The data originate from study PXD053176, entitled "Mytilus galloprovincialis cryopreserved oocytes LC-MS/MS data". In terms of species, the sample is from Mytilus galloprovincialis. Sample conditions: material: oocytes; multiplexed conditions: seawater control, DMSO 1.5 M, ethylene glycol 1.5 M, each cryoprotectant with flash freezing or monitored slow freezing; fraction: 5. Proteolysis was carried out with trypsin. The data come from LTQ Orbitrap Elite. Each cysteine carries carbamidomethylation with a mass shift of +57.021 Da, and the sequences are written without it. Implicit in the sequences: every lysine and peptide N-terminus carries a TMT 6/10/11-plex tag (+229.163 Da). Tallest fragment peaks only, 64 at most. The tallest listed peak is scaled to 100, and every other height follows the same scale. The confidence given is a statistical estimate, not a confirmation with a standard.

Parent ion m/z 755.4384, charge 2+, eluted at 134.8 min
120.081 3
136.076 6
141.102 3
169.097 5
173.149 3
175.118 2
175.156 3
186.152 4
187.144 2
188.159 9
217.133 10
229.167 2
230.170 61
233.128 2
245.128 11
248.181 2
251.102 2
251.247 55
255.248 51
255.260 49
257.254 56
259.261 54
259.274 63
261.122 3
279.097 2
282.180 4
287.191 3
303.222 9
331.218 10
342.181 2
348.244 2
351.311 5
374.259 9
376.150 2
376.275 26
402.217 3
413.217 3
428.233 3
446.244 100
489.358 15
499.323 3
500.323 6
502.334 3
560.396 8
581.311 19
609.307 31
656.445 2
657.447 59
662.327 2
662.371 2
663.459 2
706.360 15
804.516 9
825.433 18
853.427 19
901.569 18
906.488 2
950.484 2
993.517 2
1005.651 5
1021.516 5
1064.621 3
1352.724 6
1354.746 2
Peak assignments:
  376.275 y1
  489.358 y2
  560.396 y3
  657.447 y4
  804.516 y5
  901.569 y6
  331.218 b1
  446.244 b2
  609.307 b3
  706.360 b4
  853.427 b5
  950.484 b6
  1021.516 b7
  428.233 b2-18
  303.222 a1
  581.311 a3
  825.433 a5
  993.517 a7
  141.102 internal PA-28
  169.097 internal PA
  217.133 internal PF-28
  233.128 internal YP-28
  245.128 internal PF
  251.102 internal DY-28
  261.122 internal YP
  279.097 internal DY
  282.180 internal PAL
  342.181 internal PFP
  376.150 internal DYP
  413.217 internal PFPA
  120.081 immonium F
  136.076 immonium Y
  230.170 intact tag
Rank 1: TDYPFPALK
Certainty: 0.99
Competing matches: -
Mods: only the fixed ones
Intensity explained: 54%
Backbone bonds with an ion: 8 of 8
From protein: Cytochrome c oxidase subunit 4 (G5D8W4)
Position in protein: 17-25
Precursor neutral mass: 1508.862 Da
Order not shown by the fragments: none